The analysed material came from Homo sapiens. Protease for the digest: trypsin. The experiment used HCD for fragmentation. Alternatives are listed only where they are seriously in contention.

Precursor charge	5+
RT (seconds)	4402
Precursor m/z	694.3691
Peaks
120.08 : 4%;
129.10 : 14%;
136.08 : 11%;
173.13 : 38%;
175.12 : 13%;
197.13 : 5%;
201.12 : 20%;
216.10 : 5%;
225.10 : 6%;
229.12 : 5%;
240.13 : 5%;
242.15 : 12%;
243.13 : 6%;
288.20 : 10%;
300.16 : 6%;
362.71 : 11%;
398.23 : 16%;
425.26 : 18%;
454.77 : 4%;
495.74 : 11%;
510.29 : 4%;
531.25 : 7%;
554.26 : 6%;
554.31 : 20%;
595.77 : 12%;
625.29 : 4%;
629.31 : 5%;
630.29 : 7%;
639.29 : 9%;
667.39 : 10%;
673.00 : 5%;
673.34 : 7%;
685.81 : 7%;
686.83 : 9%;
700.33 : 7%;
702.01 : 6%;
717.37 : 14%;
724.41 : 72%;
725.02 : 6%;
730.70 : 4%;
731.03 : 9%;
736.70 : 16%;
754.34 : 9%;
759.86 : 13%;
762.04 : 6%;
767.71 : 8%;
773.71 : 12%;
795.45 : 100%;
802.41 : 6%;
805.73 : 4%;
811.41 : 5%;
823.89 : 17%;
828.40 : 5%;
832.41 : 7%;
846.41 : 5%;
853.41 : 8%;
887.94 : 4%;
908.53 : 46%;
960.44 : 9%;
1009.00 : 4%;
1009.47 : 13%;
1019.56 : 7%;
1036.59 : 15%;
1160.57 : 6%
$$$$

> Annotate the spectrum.
175.12 (y1 +R), 288.20 (y2 +L), 425.26 (y3 +H), 554.31 (y4 +E), 667.39 (y5 +L), 724.41 (y6 +G), 362.71 (y6++), 795.45 (y7 +A), 398.23 (y7++), 908.53 (y8 +I), 454.77 (y8++), 1036.59 (y9 +Q), 201.12 (b2 +TV), 554.26 (b5 +SHE), 625.29 (b6 +A), 754.34 (b7 +E), 853.41 (b8 +V), 495.74 (b9++ +H), 531.25 (b10++ +A), 595.77 (b11++ +E), 639.29 (b12++ +S), 759.86 (b14++ +LQ), 823.89 (b15++ +Q), 887.94 (b16++ +K), 1009.00 (b18++ +LE), 673.00 (b18+++), 702.01 (b19+++ +S), 731.03 (b20+++ +S), 773.71 (b21+++ +Q), 811.41 (b22+++ +L), 1019.56 (y9-NH3), 510.29 (y9-NH3++), 630.29 (b12-H2O++), 686.83 (b13-H2O++), 173.13 (a2), 216.10 (internal SQ), 225.10 (internal SH), 229.12 (internal EV), 242.15 (internal LQ), 243.13 (internal LE), 300.16 (internal AEV), 673.34 (b18+++ isotope)

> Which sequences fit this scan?
TVSHEAEVHAESLQQKLESSQLQIAGLEHLR
ID confidence: 0.99
Alternative assignments: none found